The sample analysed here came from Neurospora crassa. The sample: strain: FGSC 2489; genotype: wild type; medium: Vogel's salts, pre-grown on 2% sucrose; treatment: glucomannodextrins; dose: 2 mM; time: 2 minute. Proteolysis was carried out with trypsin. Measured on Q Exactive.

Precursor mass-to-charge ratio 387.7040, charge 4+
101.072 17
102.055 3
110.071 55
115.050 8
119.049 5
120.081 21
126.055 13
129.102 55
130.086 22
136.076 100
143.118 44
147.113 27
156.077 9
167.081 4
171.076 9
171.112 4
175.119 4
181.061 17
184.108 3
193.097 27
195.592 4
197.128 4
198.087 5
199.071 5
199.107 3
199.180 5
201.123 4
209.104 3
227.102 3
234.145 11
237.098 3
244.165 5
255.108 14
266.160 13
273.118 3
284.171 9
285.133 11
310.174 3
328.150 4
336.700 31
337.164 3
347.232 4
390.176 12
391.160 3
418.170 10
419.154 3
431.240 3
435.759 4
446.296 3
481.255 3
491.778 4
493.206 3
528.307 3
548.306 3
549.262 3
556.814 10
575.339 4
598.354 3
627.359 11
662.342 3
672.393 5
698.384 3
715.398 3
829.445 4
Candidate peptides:
* QSGYGGQTK(+14.02)PVFHK 0.85
* something else 0.15
Modified residues: methylation on K9 | Formula: C70H106N20O20 | Monoisotopic mass: 1546.7892 Da | Precursor mass error: -1.5 ppm | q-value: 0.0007 | Source protein: 60S ribosomal protein L44 (NCU00706, Q7RVK8) | Neutral mass: 1546.787 Da
Interpreted peaks:
* 147.113 = y1
* 284.171 = y2
* 431.240 = y3
* 627.359 = y5
* 435.759 = y7^2+
* 528.307 = y9^2+
* 556.814 = y10^2+
* 273.118 = b3
* 493.206 = b5
* 129.102 = y1-H2O
* 130.086 = y1-NH3
* 266.160 = y2-H2O
* 548.306 = y10-NH3^2+
* 198.087 = b2-H2O
* 199.071 = b2-NH3
* 255.108 = b3-H2O
* 418.170 = b4-H2O
* 419.154 = b4-NH3
* 101.072 = a1
* 115.050 = int GG
* 197.128 = int PV
* 244.165 = int TK(+14.02)
* 285.133 = int FH
* 481.255 = int PVFH
* 110.071 = immonium H
* 120.081 = immonium F
* 136.076 = immonium Y